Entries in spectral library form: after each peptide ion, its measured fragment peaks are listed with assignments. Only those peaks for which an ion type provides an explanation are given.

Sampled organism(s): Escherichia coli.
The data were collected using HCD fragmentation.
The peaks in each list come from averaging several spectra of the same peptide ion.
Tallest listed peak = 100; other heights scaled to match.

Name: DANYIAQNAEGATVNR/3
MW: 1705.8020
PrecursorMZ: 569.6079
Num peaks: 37
101.0714 8 immonium Q
102.0553 11 immonium E
136.0759 53 immonium Y
158.0925 9 y1-NH3
159.0767 33 a2
173.0922 7 AT internal
175.1191 41 y1
183.0766 5 AE-H2O internal
187.0714 25 b2
200.1032 14 AQ internal
201.0871 11 AE internal
201.1234 5 TV internal
243.1090 7 QN internal
249.1598 48 YI-CO internal
250.1187 12 NY-CO internal
272.1351 10 y2-NH3
277.1547 31 YI internal
278.1132 9 NY internal
289.1616 13 y2
301.1142 38 b3
385.1827 7 AQNA internal
388.2297 15 y3
391.1970 6 NYI internal
436.1823 13 a4
464.1768 25 b4
489.2776 31 y4
560.2359 6 b5-NH3
560.3141 13 y5
577.2607 9 b5
599.3246 6 y6-H2O
617.3355 100 y6
728.3674 12 y7-H2O
746.3824 49 y7
817.4158 16 y8
914.4365 5 y9-NH3
931.4580 17 y9
1130.5543 7 y11
Confidence in the match: 99%